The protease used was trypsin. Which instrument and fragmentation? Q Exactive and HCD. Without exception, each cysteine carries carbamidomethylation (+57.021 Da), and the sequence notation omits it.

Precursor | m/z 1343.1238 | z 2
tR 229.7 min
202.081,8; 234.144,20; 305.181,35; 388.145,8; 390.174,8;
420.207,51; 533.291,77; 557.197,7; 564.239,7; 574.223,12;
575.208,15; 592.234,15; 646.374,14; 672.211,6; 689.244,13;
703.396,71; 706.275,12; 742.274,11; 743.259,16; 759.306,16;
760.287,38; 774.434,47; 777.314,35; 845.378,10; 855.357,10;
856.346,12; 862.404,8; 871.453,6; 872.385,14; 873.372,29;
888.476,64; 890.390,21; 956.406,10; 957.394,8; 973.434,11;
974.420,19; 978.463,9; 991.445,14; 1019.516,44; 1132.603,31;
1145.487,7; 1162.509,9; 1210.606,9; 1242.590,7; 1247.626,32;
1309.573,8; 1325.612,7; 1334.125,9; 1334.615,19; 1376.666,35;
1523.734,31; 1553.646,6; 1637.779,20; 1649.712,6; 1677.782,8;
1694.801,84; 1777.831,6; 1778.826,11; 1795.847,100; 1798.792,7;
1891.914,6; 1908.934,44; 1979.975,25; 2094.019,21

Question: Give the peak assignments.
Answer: y2 +SK (234.144), y3 +A (305.181), y4 +D (420.207), y5 +L (533.291), y6 +I (646.374), y7 +G (703.396), y8 +A (774.434), y9 +N (888.476), y10 +M (1019.516), y11 +L (1132.603), y12 +D (1247.626), y13 +E (1376.666), y14 +F (1523.734), y15 +N (1637.779), y16 +G (1694.801), y17 +T (1795.847), y18 +L (1908.934), y19 +A (1979.975), y20 +N (2094.019), y24++ (1242.590), b2 +NS (202.081), b4 +GE (388.145), b6 +GF (592.234), b7 +N (706.275), b8 +A (777.314), b9 +L (890.390), b10 +T (991.445), b12 +GN (1162.509), b13 +F (1309.573), b15 +ED (1553.646), y9-NH3 (871.453), y16-NH3 (1677.782), y17-H2O (1777.831), y17-NH3 (1778.826), y18-NH3 (1891.914), b6-H2O (574.223), b6-NH3 (575.208), b7-NH3 (689.244), b8-H2O (759.306), b8-NH3 (760.287), b9-H2O (872.385), b9-NH3 (873.372), b10-H2O (973.434), b10-NH3 (974.420), b12-NH3 (1145.487), b16-NH3 (1649.712), a6 (564.239), a9 (862.404), precursor-H2O++ (1334.125), precursor-NH3++ (1334.615), GFNA internal (390.174)

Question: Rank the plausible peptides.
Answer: {"NSGEGFNALTGNFEDLMNAGILDASK": "99%"}

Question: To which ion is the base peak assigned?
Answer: Peak at m/z 1795.847, assigned y17: the last 17 residues (TGNFEDLMNAGILDASK), charge 1+.

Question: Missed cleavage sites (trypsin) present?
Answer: There are none.

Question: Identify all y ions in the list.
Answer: y2, y3, y4, y5, y6, y7, y8, y9, y10, y11, y12, y13, y14, y15, y16, y17, y18, y19, y20 and y24.